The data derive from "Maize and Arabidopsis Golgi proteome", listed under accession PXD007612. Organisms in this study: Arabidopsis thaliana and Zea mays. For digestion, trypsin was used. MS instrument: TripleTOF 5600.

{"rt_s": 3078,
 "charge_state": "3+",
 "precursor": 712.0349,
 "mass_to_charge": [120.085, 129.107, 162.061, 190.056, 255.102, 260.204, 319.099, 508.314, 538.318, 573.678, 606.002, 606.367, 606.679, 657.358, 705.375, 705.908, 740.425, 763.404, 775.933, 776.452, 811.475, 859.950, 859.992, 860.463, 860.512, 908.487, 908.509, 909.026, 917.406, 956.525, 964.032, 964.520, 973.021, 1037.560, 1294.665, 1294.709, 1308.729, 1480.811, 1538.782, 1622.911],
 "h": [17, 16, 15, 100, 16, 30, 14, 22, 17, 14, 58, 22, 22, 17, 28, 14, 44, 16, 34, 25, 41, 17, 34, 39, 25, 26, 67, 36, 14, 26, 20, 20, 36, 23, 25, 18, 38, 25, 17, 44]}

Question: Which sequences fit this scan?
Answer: [+42.0106]-M[+15.9949]EPPAAAARPQPGFFTFLK
Assignment confidence: almost certain

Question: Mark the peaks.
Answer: 129.107 -> y1-H2O | 162.061 -> a1 | 190.056 -> b1 | 255.102 -> b2-CH4SO | 260.204 -> y2 | 319.099 -> b2 | 508.314 -> y4 | 538.318 -> internal PAAAAR | 606.002 -> y17+++ | 740.425 -> y13++ | 775.933 -> y14++ | 811.475 -> y15++ | 859.992 -> y16++ | 908.509 -> y17++ | 956.525 -> y8 | 964.032 -> y18-H2O++ | 964.520 -> y18-NH3++ | 973.021 -> y18++